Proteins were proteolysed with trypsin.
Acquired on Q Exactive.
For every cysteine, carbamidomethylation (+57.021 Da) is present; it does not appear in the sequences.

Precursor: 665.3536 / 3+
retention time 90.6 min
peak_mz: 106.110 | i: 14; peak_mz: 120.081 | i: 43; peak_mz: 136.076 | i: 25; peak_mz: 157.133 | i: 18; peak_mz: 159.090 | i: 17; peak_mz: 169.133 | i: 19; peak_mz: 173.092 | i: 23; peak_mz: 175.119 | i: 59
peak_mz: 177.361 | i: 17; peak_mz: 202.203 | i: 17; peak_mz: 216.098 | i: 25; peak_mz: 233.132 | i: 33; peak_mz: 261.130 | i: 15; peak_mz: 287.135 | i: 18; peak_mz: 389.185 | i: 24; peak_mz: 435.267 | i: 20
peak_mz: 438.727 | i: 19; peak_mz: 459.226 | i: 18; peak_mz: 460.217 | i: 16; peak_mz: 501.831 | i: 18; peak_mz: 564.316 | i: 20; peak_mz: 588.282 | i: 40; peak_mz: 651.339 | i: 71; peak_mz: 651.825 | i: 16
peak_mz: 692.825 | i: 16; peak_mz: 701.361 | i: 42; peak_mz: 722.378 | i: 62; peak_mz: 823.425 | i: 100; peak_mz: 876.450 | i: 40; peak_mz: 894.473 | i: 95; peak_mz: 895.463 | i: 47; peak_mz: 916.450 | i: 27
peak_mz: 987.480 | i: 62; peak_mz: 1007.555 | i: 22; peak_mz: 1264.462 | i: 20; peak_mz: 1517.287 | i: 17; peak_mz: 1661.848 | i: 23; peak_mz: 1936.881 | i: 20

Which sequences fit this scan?
M(ox)LQQAITGGALATASEFIR (confident, 99%)

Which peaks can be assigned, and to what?
175.12 [y1]; 435.27 [y3]; 564.32 [y4]; 651.34 [y5]; 722.38 [y6]; 823.43 [y7]; 894.47 [y8]; 1007.56 [y9]; 261.13 [b2]; 389.19 [b3]; 588.28 [b5]; 701.36 [b6]; 916.45 [b9]; 987.48 [b10]; 876.45 [y8-H2O]; 438.73 [y8-H2O²⁺]; 233.13 [a2]; 173.09 [AT internal]; 216.10 [TGG internal]; 287.14 [TGGA internal]; 120.08 [imm. F]

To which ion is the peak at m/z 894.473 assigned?
It is y8 at m/z 894.473: the last 8 residues (ATASEFIR), charge 1+.

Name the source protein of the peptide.
Uncharacterized protein (LOC112294774, A9SDP8, Physcomitrium patens), residues 126 to 144.